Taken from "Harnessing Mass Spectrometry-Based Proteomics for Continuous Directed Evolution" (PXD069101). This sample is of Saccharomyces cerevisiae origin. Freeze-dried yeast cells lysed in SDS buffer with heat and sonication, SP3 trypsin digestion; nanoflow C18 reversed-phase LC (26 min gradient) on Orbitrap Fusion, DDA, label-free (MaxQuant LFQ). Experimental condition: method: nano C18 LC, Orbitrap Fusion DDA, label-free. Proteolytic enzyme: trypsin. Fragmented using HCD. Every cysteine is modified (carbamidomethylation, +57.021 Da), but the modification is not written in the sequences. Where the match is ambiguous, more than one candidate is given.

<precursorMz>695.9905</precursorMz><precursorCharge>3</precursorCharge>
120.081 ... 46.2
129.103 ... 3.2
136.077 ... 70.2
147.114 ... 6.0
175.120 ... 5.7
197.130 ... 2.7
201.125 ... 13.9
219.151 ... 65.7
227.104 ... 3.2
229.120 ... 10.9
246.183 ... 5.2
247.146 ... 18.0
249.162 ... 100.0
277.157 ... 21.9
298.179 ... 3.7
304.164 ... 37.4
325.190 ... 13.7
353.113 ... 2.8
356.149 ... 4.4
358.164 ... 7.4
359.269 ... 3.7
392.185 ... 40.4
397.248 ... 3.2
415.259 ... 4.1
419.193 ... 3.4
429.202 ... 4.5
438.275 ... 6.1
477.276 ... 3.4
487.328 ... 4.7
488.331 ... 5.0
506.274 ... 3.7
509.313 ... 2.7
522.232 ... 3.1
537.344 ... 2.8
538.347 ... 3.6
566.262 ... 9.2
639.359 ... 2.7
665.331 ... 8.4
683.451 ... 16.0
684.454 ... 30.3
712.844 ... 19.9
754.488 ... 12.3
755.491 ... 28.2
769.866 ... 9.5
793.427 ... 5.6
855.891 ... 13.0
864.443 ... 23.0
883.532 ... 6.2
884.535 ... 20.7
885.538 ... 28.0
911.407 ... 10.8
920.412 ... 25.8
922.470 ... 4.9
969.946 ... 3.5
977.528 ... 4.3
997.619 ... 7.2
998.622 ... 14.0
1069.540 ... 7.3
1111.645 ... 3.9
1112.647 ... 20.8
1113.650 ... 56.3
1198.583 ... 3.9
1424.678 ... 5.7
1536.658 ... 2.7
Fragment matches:
- y1 +R, 175.120
- y2 +E, 304.164
- y3 +D, 419.193
- y4 +F, 566.262
- y5 +V, 665.331
- y6 +K, 793.427
- y7 +E, 922.470
- y8 +F, 1069.540
- y9 +E, 1198.583
- y11 +PE, 1424.678
- y11^2+, 712.844
- y12^2+ +N, 769.866
- y14^2+ +GD, 855.891
- y15^2+ +E, 920.412
- y16^2+ +V, 969.946
- b2 +FV, 247.146
- y15-H2O^2+, 911.407
- a2, 219.151
- internal-PEE, 356.149
- imm. F, 120.081
Candidate: FVEGDNPEEFEKVFDER
Confidence: confident
Mods: none
Calculated mass: 2084.9327 Da
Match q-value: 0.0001
From protein: Homocysteine/cysteine synthase (MET17, P06106)
Protein positions: 131-147
Observed mass: 2084.950 Da
Residues the ladder does not order: G4-D5, P7-E8